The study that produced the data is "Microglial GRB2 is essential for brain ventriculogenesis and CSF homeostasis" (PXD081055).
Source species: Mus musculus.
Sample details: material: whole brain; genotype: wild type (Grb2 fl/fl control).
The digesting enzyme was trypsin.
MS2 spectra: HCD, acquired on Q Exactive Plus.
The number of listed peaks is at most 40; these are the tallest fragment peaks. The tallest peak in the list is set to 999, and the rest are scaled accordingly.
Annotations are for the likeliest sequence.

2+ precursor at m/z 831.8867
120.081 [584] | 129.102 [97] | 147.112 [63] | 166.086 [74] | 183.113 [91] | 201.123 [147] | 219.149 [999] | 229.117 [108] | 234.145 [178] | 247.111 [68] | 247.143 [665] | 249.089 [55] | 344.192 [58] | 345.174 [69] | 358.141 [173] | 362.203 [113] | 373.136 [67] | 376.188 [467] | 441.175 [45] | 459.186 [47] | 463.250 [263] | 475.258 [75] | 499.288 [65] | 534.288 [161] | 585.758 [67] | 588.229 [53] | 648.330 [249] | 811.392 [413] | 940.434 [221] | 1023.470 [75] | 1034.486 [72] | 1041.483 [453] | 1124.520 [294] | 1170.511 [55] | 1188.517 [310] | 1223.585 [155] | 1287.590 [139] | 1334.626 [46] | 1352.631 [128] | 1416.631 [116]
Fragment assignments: 147.112 y1, 234.145 y2, 362.203 y3, 463.250 y4, 534.288 y5, 648.330 y6, 811.392 y7, 940.434 y8, 1041.483 y9, 1188.517 y10, 1287.590 y11, 1416.631 y12, 247.143 b2, 376.188 b3, 475.258 b4, 129.102 y1-H2O, 344.192 y3-H2O, 345.174 y3-NH3, 1023.470 y9-H2O, 1124.520 y10-CH4SO, 1170.511 y10-H2O, 585.758 y10-H2O^2+, 1223.585 y11-CH4SO, 1352.631 y12-CH4SO, 219.149 a2, 201.123 VE-CO internal, 229.117 VE internal, 247.111 VM[Oxidation] internal, 249.089 M[Oxidation]T internal, 120.081 imm(F)
Ranked matches:
* FVEVM[Oxidation]TEYNATQSK: 99%
Modifications: oxidation on M5
Chemical formula: C72H111N17O26S
Calculated monoisotopic mass: 1661.7607 Da
Error: -1.1 ppm
Intensity explained: 90%
Cleavages seen: 12 of 13
From protein: Syntaxin-1B (Stx1b, P61264)
Organism: Mus musculus
Residues whose order the peaks leave open: F1-V2